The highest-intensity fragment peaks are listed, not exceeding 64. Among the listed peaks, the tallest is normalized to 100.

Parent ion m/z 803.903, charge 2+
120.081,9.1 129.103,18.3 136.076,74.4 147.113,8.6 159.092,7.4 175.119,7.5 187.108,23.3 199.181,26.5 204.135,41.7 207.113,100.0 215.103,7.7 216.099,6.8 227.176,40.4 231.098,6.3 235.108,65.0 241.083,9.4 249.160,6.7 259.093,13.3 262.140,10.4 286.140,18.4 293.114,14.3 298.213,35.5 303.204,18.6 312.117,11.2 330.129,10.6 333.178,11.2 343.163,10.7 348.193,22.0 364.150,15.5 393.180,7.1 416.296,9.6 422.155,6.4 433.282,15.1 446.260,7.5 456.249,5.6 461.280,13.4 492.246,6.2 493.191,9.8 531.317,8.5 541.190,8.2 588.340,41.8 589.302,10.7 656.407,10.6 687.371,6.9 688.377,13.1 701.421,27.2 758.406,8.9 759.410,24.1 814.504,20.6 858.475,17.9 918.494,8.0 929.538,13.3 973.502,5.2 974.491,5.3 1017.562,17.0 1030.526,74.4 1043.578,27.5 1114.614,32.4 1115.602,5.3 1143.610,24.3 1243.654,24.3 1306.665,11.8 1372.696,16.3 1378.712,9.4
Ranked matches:
* AYEEANDLLGDIVK(+57.02) | 70%
Matched peaks:
120.081,9.1(?) 129.103,18.3(?) 136.076,74.4(imm(Y)) 147.113,8.6(?) 159.092,7.4(?) 175.119,7.5(?) 187.108,23.3(y1-NH3) 199.181,26.5(int LL-CO) 204.135,41.7(y1) 207.113,100.0(a2) 215.103,7.7(?) 216.099,6.8(?) 227.176,40.4(int LL) 231.098,6.3(int EE-CO) 235.108,65.0(b2) 241.083,9.4(int EE-H2O) 249.160,6.7(?) 259.093,13.3(int EE) 262.140,10.4(?) 286.140,18.4(int LGD) 293.114,14.3(int YE) 298.213,35.5(?) 303.204,18.6(y2) 312.117,11.2(int EEA-H2O) 330.129,10.6(int EEA) 333.178,11.2(?) 343.163,10.7(int NDL) 348.193,22.0(?) 364.150,15.5(b3) 393.180,7.1(?) 416.296,9.6(?) 422.155,6.4(int YEE) 433.282,15.1(?) 446.260,7.5(?) 456.249,5.6(int NDLL) 461.280,13.4(?) 492.246,6.2(?) 493.191,9.8(b4) 531.317,8.5(y4) 541.190,8.2(?) 588.340,41.8(y5) 589.302,10.7(?) 656.407,10.6(?) 687.371,6.9(?) 688.377,13.1(?) 701.421,27.2(y6) 758.406,8.9(?) 759.410,24.1(?) 814.504,20.6(y7) 858.475,17.9(?) 918.494,8.0(?) 929.538,13.3(y8) 973.502,5.2(?) 974.491,5.3(?) 1017.562,17.0(?) 1030.526,74.4(?) 1043.578,27.5(y9) 1114.614,32.4(y10) 1115.602,5.3(?) 1143.610,24.3(?) 1243.654,24.3(y11) 1306.665,11.8(?) 1372.696,16.3(y12) 1378.712,9.4(?)

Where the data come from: The sample derives from Sordaria macrospora. Conditions of this sample: material: mycelium; medium: Sordaria Westergaard's medium with 50 nM biotin and 40 mg/L arginine; time: 4 days growth; treatment: biotin boost 10 µM, 30 min; extract: biotin affinity purification (Strep-Tactin). Proteolytic enzyme: trypsin. The experiment used Q Exactive HF as its mass spectrometer. Charge deconvolution was applied to those fragments whose charge was readable.